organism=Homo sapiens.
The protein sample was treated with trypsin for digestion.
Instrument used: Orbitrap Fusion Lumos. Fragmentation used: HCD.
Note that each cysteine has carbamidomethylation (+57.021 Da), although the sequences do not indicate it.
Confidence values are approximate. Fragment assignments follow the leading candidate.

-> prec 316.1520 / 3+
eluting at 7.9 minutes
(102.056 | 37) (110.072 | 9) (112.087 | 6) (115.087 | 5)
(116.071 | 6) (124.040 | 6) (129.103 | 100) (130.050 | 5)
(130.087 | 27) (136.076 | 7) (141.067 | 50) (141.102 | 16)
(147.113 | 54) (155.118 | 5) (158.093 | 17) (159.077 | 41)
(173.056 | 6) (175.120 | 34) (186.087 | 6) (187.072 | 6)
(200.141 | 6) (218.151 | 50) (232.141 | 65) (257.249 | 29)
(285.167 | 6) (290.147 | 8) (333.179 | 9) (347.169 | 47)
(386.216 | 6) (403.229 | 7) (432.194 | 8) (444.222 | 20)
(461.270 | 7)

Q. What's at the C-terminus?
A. Residue: arginine (R).

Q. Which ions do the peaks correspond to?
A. 112.087: R-NH3 immonium; 158.093: y1-NH3; 175.120: y1; 232.141: y2; 347.169: y3; 432.194: b4; 444.222: y4

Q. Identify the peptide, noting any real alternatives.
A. KMDGAPDGR, 0.99

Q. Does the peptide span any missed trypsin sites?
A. 1 in total, after K1.